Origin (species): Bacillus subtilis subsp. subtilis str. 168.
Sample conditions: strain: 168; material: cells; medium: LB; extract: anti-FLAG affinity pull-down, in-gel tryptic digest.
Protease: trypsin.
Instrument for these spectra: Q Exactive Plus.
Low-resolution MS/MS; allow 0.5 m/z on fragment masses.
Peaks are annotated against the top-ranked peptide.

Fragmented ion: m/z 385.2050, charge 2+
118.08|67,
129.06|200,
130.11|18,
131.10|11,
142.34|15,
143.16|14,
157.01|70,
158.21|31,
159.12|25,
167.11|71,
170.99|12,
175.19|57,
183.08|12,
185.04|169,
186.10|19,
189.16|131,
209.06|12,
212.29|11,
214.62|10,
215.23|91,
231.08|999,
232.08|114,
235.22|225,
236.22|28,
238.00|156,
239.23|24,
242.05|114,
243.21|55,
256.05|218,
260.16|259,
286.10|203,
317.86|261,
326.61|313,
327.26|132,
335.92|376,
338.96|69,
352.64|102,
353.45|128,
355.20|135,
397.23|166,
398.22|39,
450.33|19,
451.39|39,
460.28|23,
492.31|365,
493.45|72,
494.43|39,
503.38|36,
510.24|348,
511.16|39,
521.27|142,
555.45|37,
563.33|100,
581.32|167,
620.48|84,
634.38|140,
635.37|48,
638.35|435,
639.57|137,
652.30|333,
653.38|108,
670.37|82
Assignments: {"y1": 118.08, "y2": 189.16, "y5": 510.24, "y6": 638.35, "b2": 260.16, "b3": 397.23, "b5": 581.32, "b6": 652.30, "b6++": 326.61, "y4-H2O": 355.20, "b5-H2O": 563.33, "b6-H2O": 634.38, "b3 iso1": 398.22, "y5 iso1": 511.16, "b6 iso1": 653.38}
Putative peptide: MKHPSAV (98%)
Modified residues: none; Precursor mass error: +0.3 ppm; Intensity explained: 35%; Bond coverage: 5 of 6; Taxon: Bacillus subtilis; Neutral mass: 768.395 Da; Stretches of unproven order: P4-S5